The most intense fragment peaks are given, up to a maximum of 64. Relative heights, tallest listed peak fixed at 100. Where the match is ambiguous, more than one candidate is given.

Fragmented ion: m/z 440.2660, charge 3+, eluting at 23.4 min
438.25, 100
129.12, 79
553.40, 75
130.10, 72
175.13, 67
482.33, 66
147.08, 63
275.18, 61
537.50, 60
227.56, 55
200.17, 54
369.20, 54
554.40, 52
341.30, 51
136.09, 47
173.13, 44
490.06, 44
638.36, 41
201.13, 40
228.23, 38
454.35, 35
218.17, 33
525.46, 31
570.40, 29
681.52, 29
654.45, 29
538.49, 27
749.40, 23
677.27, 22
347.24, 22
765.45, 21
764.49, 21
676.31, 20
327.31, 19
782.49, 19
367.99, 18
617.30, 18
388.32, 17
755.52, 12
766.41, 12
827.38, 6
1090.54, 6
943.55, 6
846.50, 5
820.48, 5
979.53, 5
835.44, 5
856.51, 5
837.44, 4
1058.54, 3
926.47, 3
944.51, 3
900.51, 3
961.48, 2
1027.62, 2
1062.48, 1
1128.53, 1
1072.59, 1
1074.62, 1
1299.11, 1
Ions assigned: 438.25 is y(4), 129.12 is y(1)-H2O, 553.40 is b(5), 482.33 is b(4), 147.08 is y(1), 275.18 is y(3), 537.50 is y(5), 200.17 is y(2)-H2O, 369.20 is b(3), 341.30 is a(3) or b(6)++, 136.09 is immonium Y, 638.36 is y(6), 218.17 is y(2), 525.46 is y(10)++, 681.52 is b(6), 538.49 is y(5) iso1, 749.40 is y(7)-NH3, 765.45 is b(7)-NH3, 764.49 is b(7)-H2O, 782.49 is b(7), 820.48 is y(8)-NH3, 837.44 is y(8), 1027.62 is b(9)-NH3
Sequence: IRVIAQTVYGAK
Chance of being right: 99%
Chemical formula: C60H103N17O16; Mass error: -0.5 ppm; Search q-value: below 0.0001; Organism: Mus musculus

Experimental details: The sample analysed here came from Mus musculus. Sample conditions: strain: TX1072 female embryonic stem cell line or derived clone; material: embryonic stem cell nuclear extract; extract: anti-FLAG immunoprecipitation, on-bead digest. Digestion enzyme: trypsin. Instrument: Orbitrap Fusion (fragmentation by HCD). Fragment tolerance: 0.5 m/z.